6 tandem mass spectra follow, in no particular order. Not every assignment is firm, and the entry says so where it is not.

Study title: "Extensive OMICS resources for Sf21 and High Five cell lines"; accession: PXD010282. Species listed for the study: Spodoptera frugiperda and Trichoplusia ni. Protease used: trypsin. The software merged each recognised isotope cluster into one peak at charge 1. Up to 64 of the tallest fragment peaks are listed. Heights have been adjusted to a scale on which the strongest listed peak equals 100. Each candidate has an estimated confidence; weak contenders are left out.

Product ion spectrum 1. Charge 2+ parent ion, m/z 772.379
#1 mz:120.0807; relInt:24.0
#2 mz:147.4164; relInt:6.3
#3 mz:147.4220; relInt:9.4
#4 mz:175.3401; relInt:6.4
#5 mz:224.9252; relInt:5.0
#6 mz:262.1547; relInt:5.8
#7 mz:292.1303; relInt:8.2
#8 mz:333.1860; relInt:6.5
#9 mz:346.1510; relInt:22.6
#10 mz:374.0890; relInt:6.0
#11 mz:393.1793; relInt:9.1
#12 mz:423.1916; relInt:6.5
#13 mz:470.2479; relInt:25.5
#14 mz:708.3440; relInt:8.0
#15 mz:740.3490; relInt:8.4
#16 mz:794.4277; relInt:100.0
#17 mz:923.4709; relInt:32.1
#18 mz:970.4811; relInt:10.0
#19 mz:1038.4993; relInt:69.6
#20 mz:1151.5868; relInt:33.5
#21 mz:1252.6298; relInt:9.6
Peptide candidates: no confident match
Neutral mass: 1542.743 Da

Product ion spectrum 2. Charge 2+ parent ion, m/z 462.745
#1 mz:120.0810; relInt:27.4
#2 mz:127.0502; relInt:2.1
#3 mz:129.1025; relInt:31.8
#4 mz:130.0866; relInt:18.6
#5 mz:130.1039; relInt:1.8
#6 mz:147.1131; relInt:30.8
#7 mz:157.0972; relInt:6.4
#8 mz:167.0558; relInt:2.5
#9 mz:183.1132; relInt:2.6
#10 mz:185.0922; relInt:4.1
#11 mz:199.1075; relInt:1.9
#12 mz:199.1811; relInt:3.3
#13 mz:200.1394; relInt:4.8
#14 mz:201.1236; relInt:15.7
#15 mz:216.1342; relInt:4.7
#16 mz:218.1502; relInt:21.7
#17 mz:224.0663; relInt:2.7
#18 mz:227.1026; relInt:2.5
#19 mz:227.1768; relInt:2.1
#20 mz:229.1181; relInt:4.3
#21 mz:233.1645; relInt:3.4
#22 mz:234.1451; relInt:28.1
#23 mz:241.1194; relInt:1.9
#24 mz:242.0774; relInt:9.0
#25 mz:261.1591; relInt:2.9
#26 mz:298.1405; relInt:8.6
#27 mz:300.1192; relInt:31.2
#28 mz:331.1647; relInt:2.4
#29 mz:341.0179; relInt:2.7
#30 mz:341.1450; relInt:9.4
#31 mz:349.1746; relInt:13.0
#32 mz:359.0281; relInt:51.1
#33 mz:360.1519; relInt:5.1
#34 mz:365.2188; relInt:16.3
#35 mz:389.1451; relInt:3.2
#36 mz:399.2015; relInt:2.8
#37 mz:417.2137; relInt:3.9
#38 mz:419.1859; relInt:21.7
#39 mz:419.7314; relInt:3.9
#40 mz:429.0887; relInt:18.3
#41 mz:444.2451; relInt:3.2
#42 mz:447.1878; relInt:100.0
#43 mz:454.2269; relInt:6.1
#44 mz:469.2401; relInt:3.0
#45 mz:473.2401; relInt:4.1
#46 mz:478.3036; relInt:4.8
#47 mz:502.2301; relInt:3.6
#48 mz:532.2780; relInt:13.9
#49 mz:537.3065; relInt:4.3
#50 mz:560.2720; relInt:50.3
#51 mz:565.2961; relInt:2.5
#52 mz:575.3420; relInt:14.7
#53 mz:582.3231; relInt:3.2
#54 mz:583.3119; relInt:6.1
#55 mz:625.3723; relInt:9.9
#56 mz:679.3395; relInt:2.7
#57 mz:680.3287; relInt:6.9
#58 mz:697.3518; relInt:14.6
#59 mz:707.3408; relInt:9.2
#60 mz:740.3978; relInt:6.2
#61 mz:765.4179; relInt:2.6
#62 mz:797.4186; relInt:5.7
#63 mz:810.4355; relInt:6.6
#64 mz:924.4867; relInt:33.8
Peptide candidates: no peptide assigned
Neutral mass: 923.475 Da

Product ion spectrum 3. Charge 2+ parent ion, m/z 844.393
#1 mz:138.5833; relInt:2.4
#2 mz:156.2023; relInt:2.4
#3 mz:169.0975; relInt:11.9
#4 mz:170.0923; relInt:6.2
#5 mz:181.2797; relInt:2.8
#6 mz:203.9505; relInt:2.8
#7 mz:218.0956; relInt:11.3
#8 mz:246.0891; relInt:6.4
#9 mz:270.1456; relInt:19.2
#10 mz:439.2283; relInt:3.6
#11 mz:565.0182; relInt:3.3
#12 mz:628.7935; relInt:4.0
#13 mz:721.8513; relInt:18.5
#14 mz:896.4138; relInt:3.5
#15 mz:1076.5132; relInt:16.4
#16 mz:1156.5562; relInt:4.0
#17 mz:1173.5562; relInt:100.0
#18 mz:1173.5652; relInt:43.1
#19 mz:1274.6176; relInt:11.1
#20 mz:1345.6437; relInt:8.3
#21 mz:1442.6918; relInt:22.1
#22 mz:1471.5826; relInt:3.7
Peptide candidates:
* NMPATPPTADREEMK, 0.90
Molecular formula: C69H114N20O25S2 | Calculated monoisotopic mass: 1686.7705 Da | Neutral mass: 1686.771 Da
Fragment annotation: {"1076.5132": "y9", "1173.5562": "y10", "1274.6176": "y11", "1345.6437": "y12", "1442.6918": "y13", "721.8513": "y13 2+", "246.0891": "b2", "628.7935": "y11-H2O 2+", "218.0956": "a2", "169.0975": "int. PA", "270.1456": "int. PAT"}

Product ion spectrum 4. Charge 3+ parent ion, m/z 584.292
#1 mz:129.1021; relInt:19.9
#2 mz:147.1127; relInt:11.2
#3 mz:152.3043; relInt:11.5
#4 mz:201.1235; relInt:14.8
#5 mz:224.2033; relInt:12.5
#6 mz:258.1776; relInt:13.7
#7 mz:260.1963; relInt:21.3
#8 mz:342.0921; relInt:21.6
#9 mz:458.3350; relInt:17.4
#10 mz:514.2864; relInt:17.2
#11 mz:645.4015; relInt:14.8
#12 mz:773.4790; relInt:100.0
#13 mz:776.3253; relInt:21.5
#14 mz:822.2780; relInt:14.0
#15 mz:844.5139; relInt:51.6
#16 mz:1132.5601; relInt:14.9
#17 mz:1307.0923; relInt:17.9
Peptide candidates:
* LDEM[Oxidation]AAEMADSIVVLK, 0.75
* LDEMAAEM[Oxidation]ADSIVVLK, 0.15
Localization is not certain.
Neutral mass: 1749.854 Da
Fragment annotation, assuming the first: {"147.1127": "y1", "260.1963": "y2", "458.3350": "y4", "773.4790": "y7", "844.5139": "y8", "129.1021": "y1-H2O", "201.1235": "a2"}

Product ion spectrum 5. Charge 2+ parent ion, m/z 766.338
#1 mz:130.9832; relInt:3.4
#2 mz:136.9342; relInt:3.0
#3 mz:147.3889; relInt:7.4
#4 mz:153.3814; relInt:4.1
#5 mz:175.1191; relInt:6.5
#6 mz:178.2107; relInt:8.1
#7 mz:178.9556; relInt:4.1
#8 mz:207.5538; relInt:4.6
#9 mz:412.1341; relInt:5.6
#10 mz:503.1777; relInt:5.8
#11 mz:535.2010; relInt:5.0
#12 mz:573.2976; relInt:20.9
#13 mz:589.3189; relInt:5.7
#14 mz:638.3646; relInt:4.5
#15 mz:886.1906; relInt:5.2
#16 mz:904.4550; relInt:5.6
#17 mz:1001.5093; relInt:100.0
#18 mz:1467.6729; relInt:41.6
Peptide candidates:
* M[Oxidation]MDHPTMVPVSDR, 0.50
* MM[Oxidation]DHPTMVPVSDR, 0.40
Localization is not certain.
Neutral mass: 1530.661 Da
Fragment annotation, assuming the first: {"175.1191": "y1", "573.2976": "y5", "904.4550": "y8", "1001.5093": "y9"}

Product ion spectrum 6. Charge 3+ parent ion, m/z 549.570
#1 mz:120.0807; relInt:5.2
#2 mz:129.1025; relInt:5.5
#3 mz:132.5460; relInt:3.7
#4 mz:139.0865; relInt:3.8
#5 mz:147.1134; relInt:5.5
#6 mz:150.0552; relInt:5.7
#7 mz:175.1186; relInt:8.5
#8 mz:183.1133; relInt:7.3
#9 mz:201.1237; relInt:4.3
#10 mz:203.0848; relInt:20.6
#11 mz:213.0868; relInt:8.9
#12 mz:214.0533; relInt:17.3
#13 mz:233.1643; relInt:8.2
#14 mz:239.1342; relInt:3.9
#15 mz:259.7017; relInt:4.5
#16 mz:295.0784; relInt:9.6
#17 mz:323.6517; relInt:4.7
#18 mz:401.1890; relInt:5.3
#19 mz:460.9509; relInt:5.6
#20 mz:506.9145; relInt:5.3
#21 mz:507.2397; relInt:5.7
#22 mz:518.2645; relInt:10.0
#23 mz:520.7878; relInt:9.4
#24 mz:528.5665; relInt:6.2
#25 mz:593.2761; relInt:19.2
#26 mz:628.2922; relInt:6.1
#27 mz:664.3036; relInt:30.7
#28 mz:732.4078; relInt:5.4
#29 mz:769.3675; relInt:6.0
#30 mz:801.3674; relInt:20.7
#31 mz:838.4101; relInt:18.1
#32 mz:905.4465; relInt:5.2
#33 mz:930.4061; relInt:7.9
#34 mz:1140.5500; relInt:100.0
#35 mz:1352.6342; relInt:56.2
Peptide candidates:
* M[Oxidation]M[Oxidation]PDPLEHATGMER, 0.99
Molecular formula: C66H107N19O24S3 | Calculated monoisotopic mass: 1645.6898 Da | Neutral mass: 1645.688 Da
Fragment annotation: {"175.1186": "y1", "593.2761": "y5", "664.3036": "y6", "801.3674": "y7", "401.1890": "y7 2+", "930.4061": "y8", "1140.5500": "y10", "628.2922": "y11 2+", "1352.6342": "y12", "295.0784": "b2", "323.6517": "y6-H2O 2+", "213.0868": "int. PD"}